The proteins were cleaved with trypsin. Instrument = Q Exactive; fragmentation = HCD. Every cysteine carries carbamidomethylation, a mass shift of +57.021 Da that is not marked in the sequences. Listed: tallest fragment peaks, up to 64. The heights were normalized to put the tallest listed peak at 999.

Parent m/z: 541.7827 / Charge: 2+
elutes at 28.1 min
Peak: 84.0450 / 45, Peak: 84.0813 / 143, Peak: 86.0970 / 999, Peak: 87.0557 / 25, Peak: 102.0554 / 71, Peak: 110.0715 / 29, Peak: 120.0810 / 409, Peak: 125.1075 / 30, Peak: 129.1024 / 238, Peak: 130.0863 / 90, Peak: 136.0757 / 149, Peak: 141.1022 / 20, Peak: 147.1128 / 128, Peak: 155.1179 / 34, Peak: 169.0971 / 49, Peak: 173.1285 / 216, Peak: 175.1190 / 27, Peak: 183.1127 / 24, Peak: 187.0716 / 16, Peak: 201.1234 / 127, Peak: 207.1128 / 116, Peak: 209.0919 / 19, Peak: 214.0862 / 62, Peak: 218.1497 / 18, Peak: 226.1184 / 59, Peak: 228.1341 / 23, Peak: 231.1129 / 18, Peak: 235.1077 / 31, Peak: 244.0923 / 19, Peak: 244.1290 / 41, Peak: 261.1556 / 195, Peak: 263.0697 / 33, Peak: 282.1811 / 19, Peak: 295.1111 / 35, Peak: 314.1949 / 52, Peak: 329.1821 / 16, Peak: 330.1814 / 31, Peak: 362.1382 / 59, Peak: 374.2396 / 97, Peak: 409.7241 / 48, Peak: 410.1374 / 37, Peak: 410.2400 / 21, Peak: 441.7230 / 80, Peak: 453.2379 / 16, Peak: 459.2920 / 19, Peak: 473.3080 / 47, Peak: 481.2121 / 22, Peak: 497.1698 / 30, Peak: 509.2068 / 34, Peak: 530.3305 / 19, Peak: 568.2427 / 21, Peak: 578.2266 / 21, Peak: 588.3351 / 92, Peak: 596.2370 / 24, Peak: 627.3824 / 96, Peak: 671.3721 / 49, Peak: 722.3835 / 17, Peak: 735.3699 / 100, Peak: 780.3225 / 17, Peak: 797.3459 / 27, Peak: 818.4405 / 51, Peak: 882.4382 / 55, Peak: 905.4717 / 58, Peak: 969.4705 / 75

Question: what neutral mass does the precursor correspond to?
Applying (m/z − 1.00728) × 2 yields 1081.551 Da.

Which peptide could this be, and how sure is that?
LSFM[Oxidation]DVINK (almost certain, 99%)

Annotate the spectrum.
147.11 (y1 +K), 261.16 (y2 +N), 374.24 (y3 +I), 473.31 (y4 +V), 588.34 (y5 +D), 735.37 (y6 +M[Oxidation]), 882.44 (y7 +F), 441.72 (y7²⁺), 969.47 (y8 +S), 201.12 (b2 +LS), 129.10 (y1-H2O), 130.09 (y1-NH3), 244.13 (y2-NH3), 671.37 (y6-CH4SO), 818.44 (y7-CH4SO), 409.72 (y7-CH4SO²⁺), 905.47 (y8-CH4SO), 183.11 (b2-H2O), 330.18 (b3-H2O), 173.13 (a2), 207.11 (internal SF-CO), 228.13 (internal IN), 235.11 (internal SF), 263.07 (internal M[Oxidation]D), 295.11 (internal FM[Oxidation]), 362.14 (internal M[Oxidation]DV), 410.14 (internal FM[Oxidation]D), 497.17 (internal SFM[Oxidation]D), 509.21 (internal FM[Oxidation]DV), 84.08 (immonium K-NH3), 86.10 (immonium L/I), 87.06 (immonium N), 120.08 (immonium F)
Probable second peptide in the scan: DKYFNEVVPALQAK, 3+, precursor 541.29. Ions: 218.15 (y2), 459.29 (y4), 530.33 (y5), 627.38 (y6), 797.35 (b6)